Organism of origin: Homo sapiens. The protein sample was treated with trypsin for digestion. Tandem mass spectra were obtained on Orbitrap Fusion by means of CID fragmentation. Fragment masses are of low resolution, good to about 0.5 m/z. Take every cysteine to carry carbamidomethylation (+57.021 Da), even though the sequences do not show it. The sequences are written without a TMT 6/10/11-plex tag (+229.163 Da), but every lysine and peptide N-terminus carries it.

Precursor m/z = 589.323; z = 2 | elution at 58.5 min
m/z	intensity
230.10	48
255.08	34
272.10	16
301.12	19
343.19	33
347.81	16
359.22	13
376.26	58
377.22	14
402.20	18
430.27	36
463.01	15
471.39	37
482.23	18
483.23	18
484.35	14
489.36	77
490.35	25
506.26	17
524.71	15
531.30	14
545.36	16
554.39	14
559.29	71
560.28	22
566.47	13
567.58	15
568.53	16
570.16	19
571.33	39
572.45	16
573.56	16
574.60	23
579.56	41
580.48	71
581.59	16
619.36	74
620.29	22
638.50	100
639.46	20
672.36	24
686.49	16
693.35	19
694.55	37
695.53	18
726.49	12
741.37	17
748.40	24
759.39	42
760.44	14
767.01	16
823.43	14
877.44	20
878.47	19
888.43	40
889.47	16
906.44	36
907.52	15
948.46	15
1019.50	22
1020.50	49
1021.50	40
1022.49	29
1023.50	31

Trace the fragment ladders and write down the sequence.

Given a precursor m/z of 589.323 and a charge of 2+, the neutral mass equals 1176.631 Da.

From a start of water plus a proton (19.018), the y ions read from the C-terminal end:
y2 272.10: +253.08 = maybe P + R; order not shown
y4 506.26: +234.16 = maybe A + Y, or F + S, or H + P, or M(+15.99) + S; order not shown
y5 619.36: +113.10 = L/I
y6 748.40: +129.04 = E
y7 877.44: +129.04 = E
Delta (MH+ - last y): 300.20 = A with the terminal +229.16

b series, reading in from the N-terminus, initial value a proton (1.007):
b1 301.12: +300.11 = A with the terminal +229.16
b2 430.27: +129.15 = E
b3 559.29: +129.02 = E
b4 672.36: +113.07 = L/I
b5 759.39: +87.03 = S
b6 906.44: +147.05 = F
Subtract the last b ion from the whole peptide (MH+, less water): 253.19 = maybe P + R; order not shown

These steps get as far as AEELSF(253.08 Da), leaving the gaps open. Leu and Ile weigh the same, so both are written L.

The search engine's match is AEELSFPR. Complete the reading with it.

PR accounts for the 253.08 gap (calc. 253.154).
Its calculated mass is 1176.634 Da, and the precursor gives 1176.631.

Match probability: 99%
Peak identities:
- 272.10: y2+
- 506.26: y4+
- 619.36: y5+
- 748.40: y6+
- 877.44: y7+
- 301.12: b1+
- 430.27: b2+
- 559.29: b3+
- 672.36: b4+
- 759.39: b5+
- 906.44: b6+
- 741.37: b5-H2O+
- 888.43: b6-H2O+
- 531.30: a3+
- 402.20: a2+ or y3-NH3+
- 580.48: parent-H2O++
- 560.28: b3+ iso1
- 620.29: y5+ iso1
- 760.44: b5+ iso1
- 889.47: b6-H2O+ iso1
- 907.52: b6+ iso1